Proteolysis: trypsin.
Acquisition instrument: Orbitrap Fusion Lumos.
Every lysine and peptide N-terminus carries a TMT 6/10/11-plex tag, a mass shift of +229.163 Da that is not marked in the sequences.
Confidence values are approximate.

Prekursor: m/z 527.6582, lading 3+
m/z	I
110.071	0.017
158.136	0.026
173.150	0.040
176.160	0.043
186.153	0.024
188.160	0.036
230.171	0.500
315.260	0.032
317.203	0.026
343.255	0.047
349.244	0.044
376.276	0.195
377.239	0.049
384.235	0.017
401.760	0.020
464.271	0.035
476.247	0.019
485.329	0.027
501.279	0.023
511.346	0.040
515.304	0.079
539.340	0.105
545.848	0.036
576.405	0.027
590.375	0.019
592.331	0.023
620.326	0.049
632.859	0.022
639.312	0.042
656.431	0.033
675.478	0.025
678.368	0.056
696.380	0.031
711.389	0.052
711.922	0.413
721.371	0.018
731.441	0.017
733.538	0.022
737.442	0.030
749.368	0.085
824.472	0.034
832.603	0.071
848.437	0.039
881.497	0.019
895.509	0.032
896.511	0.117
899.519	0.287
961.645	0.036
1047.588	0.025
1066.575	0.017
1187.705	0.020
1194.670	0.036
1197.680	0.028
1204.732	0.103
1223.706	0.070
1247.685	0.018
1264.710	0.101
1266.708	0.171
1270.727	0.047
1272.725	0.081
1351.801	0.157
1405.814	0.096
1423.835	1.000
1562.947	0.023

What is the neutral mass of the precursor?
Neutral mass: 1579.953 Da; formula: (m/z − 1.00728) × 3.

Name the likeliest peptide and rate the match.
FNEEVKK (confident)

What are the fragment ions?
230.17 whole tag, 349.24 a1, 376.28 y1, 377.24 b1, 545.85 y5^2+, 592.33 a3, 620.33 b3, 721.37 a4, 733.54 y2, 749.37 b4, 832.60 y3, 848.44 b5, 961.65 y4, 1204.73 y6

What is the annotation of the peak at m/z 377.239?
At m/z 377.239: b1, corresponding to the first residue (F), charge 1+.